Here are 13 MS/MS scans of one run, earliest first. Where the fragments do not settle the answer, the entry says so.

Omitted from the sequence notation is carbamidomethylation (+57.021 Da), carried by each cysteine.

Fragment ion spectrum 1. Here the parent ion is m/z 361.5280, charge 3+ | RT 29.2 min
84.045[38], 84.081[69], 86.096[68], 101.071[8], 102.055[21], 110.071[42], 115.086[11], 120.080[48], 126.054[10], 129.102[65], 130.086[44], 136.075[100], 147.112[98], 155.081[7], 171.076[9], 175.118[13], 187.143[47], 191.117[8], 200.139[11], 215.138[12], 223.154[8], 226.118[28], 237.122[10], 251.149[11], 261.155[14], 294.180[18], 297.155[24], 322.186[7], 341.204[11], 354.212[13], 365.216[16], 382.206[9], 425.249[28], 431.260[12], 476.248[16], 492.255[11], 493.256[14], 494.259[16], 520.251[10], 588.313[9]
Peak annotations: {"y1 +K": 147.112, "y2 +F": 294.180, "y3 +A": 365.216, "y4 +E": 494.259, "b4": 354.212, "b5 +A": 425.249, "b6 +Y": 588.313, "y1-H2O": 129.102, "y1-NH3": 130.086, "y4-H2O": 476.248, "PG internal": 155.081, "PGA internal": 226.118, "PGAA internal": 297.155, "immonium E-H2O": 84.045, "immonium K-NH3": 84.081, "immonium E": 102.055, "immonium F": 120.080, "immonium Y": 136.075}
ID: KPGAAYEAFK selected as M+1 [confident, 99%]
Mods: none
Monoisotopic mass: 1080.5604 Da
Protein's organism: Mytilus edulis

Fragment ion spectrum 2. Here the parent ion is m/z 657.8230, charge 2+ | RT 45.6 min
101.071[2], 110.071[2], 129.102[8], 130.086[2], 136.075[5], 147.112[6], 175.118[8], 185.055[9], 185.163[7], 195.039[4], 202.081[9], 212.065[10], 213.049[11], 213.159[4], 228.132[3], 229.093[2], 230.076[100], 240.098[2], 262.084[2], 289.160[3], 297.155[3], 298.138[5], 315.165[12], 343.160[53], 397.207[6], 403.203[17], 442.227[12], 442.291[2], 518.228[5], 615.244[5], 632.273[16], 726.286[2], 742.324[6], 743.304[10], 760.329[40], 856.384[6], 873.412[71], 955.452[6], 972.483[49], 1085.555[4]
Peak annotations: {"y1 +R": 175.118, "y2 +N": 289.160, "y3 +N": 403.203, "y4 +D": 518.228, "y5 +N": 632.273, "y6 +Q": 760.329, "y7 +I": 873.412, "y8 +V": 972.483, "y9 +I": 1085.555, "b2 +N[Deamidated]N": 230.076, "b3 +I": 343.160, "b4 +V": 442.227, "y5-NH3": 615.244, "y6-H2O": 742.324, "y6-NH3": 743.304, "y7-NH3": 856.384, "y8-NH3": 955.452, "b2-H2O": 212.065, "b2-NH3": 213.049, "a2": 202.081, "a3": 315.165, "IV-CO internal": 185.163, "IV internal": 213.159, "NI internal": 228.132, "NN internal": 229.093, "immonium Q": 101.071}
ID: N[Deamidated]NIVIQNDNNR [likely, 75%] / NN[Deamidated]IVIQNDNNR [unlikely, 25%]
These differ only in where the modification sits.
Protein's organism: Mytilus edulis

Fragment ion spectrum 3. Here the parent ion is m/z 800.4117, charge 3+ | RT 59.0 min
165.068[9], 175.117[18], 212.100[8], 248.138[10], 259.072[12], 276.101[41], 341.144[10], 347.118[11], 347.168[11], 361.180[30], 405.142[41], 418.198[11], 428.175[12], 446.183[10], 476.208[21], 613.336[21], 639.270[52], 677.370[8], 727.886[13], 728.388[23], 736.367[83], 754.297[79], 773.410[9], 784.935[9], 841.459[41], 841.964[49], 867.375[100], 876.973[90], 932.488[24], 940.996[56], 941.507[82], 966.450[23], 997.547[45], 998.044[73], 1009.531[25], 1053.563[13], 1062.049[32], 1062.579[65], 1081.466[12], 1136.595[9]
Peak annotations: {"y1 +R": 175.117, "y6": 613.336, "y13^2+": 677.370, "y14^2+ +T": 727.886, "y16^2+ +NI": 841.459, "y17^2+ +A": 876.973, "y18^2+ +Q": 940.996, "y19^2+ +L": 997.547, "y20^2+ +E": 1062.049, "b2 +M[Oxidation]Q": 276.101, "b3 +E": 405.142, "y11-NH3": 1136.595, "y18-NH3^2+": 932.488, "y20-NH3^2+": 1053.563, "b2-CH4SO": 212.100, "b2-NH3": 259.072, "b3-CH4SO": 341.144, "y14^2+ 13C": 728.388, "y16^2+ 13C": 841.964, "y19^2+ 13C": 998.044}
ID: M[Oxidation]QELQANITTVQAANRPGGQVR selected as M+1 [probable, 90%]
Mods: oxidation on M1
Monoisotopic mass: 2397.2183 Da

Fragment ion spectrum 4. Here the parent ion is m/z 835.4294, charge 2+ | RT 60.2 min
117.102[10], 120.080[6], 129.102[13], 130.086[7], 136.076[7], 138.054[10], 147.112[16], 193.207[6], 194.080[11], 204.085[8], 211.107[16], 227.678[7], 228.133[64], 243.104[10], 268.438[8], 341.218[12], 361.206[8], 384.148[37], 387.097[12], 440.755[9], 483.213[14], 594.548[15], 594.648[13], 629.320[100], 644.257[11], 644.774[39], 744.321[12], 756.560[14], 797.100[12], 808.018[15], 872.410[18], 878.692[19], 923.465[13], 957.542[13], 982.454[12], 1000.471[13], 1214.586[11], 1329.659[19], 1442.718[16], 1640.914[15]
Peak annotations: {"y1 +K": 147.112, "y3 +DV": 361.206, "y6 +PGN": 629.320, "y8 +NE": 872.410, "y9 +Q": 1000.471, "y11 +TL": 1214.586, "y13 +LN[Deamidated]": 1442.718, "b2 +VQ": 228.133, "b3 +L": 341.218, "y1-H2O": 129.102, "y1-NH3": 130.086, "y9-H2O": 982.454, "b2-NH3": 211.107, "PGND internal": 384.148}
ID: VQLN[Deamidated]TLQNEPGNDVK [likely, 65%] / VQLNTLQNEPGNDVK selected as M+1 [unlikely, 25%]
Either deamidation, or the instrument picked a heavier isotope.
Protein's organism: Mytilus edulis

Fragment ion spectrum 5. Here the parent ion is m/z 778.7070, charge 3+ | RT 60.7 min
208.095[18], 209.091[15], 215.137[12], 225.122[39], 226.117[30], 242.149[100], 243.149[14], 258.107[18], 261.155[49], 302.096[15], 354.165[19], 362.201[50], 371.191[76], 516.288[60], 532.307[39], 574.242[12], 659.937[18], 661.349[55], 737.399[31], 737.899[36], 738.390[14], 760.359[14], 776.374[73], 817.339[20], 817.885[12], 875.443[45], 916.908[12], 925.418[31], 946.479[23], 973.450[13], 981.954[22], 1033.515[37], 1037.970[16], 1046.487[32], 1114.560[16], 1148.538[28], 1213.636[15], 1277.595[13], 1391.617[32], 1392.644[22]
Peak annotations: {"y2 +NK": 261.155, "y3 +T": 362.201, "y5 +GL": 532.307, "y6 +E": 661.349, "y7 +D": 776.374, "y8 +V": 875.443, "y9 +A": 946.479, "y10 +S": 1033.515, "y11 +D": 1148.538, "y13 +DQ": 1391.617, "y14^2+ +K": 760.359, "y17^2+ +SEN": 925.418, "y18^2+ +I": 981.954, "y19^2+ +E": 1046.487, "b2 +LQ": 242.149, "b3 +E": 371.191, "y17-NH3^2+": 916.908, "y18-NH3^2+": 973.450, "y19-NH3^2+": 1037.970, "b2-NH3": 225.122, "b3-NH3": 354.165, "LT internal": 215.137, "QE internal": 258.107, "DEG internal": 302.096}
ID: LQEISENKDQDSAVDEGLTNK selected as M+1 [confident, 99%]
Mods: none
Monoisotopic mass: 2332.1030 Da
Protein's organism: Mytilus edulis

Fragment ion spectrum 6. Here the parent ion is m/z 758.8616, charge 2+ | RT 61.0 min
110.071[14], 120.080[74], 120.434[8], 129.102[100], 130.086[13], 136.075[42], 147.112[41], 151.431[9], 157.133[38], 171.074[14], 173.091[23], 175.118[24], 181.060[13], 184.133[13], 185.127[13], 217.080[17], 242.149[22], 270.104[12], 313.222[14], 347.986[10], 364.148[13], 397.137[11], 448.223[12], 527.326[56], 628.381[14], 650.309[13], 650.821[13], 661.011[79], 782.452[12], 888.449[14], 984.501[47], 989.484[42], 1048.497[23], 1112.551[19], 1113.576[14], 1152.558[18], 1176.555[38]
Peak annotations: {"y1 +K": 147.112, "y9": 888.449, "y10 +T": 989.484, "y11 +Y": 1152.558, "y12^2+ +F": 650.309, "b2 +TD": 217.080, "b3 +F": 364.148, "y1-H2O": 129.102, "y1-NH3": 130.086, "immonium F": 120.080, "immonium Y": 136.075}
ID: TDFYTGGLRGDGEK selected as M+1 [probable, 90%]
Mods: none
Monoisotopic mass: 1514.7001 Da
Protein's organism: Mytilus edulis

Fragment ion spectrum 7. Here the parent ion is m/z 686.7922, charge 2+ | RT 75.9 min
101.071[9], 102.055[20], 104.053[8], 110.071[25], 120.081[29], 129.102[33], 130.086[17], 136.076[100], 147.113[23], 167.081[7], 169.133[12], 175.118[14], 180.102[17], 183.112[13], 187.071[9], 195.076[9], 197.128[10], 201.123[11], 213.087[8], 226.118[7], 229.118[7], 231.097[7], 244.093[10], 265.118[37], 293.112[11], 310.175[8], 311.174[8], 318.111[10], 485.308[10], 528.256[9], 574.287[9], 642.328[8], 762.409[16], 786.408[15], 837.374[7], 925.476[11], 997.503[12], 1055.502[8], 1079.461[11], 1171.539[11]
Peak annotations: {"y1 +K": 147.113, "y2 +Y": 310.175, "y4 +TY": 574.287, "y8": 1079.461, "b2 +YE": 293.112, "y1-H2O": 129.102, "y1-NH3": 130.086, "a2": 265.118, "EN internal": 244.093, "immonium E": 102.055, "immonium F": 120.081, "immonium Y": 136.076}
ID: YENEFDTYYK selected as M+1 [likely, 75%]

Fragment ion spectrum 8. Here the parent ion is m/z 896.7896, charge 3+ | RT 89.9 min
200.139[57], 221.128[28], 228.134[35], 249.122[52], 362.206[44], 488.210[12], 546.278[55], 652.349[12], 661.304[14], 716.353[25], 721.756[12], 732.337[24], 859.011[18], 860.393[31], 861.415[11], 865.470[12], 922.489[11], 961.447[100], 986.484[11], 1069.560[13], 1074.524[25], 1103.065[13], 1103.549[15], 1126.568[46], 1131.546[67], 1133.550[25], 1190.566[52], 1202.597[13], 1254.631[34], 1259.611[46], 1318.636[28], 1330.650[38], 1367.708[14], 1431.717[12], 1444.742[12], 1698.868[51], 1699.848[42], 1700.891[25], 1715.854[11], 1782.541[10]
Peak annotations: {"y4": 546.278, "y5 +D": 661.304, "y6 +A": 732.337, "y7 +Q": 860.393, "y8 +T": 961.447, "y9 +I": 1074.524, "y10 +G": 1131.546, "y11 +A": 1202.597, "y12 +G": 1259.611, "y13 +A": 1330.650, "y17": 1698.868, "b2 +NL": 228.134, "b8": 861.415, "b5-NH3": 488.210, "a2": 200.139}
ID: NLGGYLDQKPSALAGAGITQADSHFR selected as M+1 [confident, 99%]
Mods: none
Monoisotopic mass: 2686.3463 Da
Protein's organism: Mytilus edulis

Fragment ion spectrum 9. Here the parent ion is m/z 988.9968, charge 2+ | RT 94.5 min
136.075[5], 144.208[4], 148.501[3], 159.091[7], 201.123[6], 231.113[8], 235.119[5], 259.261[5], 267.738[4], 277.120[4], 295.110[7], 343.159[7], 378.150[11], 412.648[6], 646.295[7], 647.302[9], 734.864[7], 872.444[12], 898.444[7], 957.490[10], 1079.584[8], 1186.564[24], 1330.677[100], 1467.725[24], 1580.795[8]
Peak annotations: {"y12": 1330.677, "y13 +H": 1467.725, "b2 +M[Oxidation]F": 295.110, "b5 +TIH": 646.295, "b2-CH4SO": 231.113, "b3-H2O": 378.150, "HP internal": 235.119, "b5 13C": 647.302}
ID: M[Oxidation]FTIHPDEEIILTTSGR selected as M+1 [possible, 60%]

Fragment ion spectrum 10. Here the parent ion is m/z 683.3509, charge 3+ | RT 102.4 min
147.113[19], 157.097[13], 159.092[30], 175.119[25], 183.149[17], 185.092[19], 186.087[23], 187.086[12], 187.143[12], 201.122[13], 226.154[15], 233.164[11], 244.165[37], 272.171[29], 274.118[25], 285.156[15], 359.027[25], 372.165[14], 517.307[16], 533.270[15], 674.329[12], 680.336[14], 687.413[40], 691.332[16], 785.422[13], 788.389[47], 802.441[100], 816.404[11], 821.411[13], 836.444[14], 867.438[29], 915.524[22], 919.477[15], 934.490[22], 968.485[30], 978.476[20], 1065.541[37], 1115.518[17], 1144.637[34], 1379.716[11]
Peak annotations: {"y1 +R": 175.119, "y4 +QTI": 517.307, "y6 +GL": 687.413, "y7 +N[Deamidated]": 802.441, "y8 +L": 915.524, "y12": 1379.716, "b2 +SP": 185.092, "b7": 816.404, "b10-H2O": 1115.518, "a2": 157.097, "FSH internal": 372.165}
ID: SPIFSHFSETLN[Deamidated]GLQTIR [probable, 90%]
Mods: deamidation on N12
Monoisotopic mass: 2047.0375 Da
Precursor error: -3.2 ppm
Protein's organism: Mytilus edulis

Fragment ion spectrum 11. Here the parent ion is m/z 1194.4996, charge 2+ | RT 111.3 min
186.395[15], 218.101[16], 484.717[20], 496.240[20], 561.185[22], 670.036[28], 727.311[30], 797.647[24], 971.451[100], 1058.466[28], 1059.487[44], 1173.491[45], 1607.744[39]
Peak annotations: {"y4": 496.240, "y9": 971.451, "y10 +S": 1058.466, "y11 +D": 1173.491}
ID: TADSNYETNFADSPFGSSFSDK selected as M+1 [possible, 50%]

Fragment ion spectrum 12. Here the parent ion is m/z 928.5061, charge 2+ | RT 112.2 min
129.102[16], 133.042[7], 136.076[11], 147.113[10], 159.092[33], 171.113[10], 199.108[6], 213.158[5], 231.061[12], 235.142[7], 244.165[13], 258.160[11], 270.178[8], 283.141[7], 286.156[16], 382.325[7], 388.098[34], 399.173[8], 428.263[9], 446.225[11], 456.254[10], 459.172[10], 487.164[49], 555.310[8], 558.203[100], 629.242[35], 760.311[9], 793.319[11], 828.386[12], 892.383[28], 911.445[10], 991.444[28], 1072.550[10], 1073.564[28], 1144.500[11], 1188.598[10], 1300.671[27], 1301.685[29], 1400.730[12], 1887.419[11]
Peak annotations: {"y1 +K": 147.113, "y10": 1072.550, "y12 +LD": 1300.671, "b2 +LG": 171.113, "b3 +V": 270.178, "b4 +W": 456.254, "y1-H2O": 129.102, "a4": 428.263, "immonium W": 159.092, "y12 13C": 1301.685}
ID: LGVWVLDGDTTHTSLLK selected as M+1 [probable, 85%]
Mods: none
Monoisotopic mass: 1853.9887 Da
Protein's organism: Mytilus edulis

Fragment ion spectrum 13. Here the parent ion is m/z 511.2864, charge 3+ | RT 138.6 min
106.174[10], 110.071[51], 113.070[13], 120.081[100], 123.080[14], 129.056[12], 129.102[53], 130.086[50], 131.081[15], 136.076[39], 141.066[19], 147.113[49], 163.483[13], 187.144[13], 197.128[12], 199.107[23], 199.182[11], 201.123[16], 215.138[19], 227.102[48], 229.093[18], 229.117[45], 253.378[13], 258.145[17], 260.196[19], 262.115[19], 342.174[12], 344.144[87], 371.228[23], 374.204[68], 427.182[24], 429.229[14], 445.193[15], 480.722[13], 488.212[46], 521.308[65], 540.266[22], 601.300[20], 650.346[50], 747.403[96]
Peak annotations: {"y1 +K": 147.113, "y2 +L": 260.196, "y4 +FN": 521.308, "y5 +E": 650.346, "y6 +P": 747.403, "y6^2+": 374.204, "b2 +LD": 229.117, "b3 +D": 344.144, "y1-H2O": 129.102, "y1-NH3": 130.086, "a2": 201.123, "LT-CO internal": 187.144, "LT-H2O internal": 197.128, "PE-CO internal": 199.107, "LT internal": 215.138, "PE internal": 227.102, "PEFN internal": 488.212, "PEFNL internal": 601.300, "immonium F": 120.081}
ID: LDDLLTIPEFNLK selected as M+1 [confident, 99%]
Mods: none
Monoisotopic mass: 1529.8341 Da
Protein's organism: Mytilus edulis

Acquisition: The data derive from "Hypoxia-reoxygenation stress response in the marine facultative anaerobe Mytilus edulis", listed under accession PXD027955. Material from Mytilus edulis was analysed. Enzyme: trypsin. The data come from Q Exactive.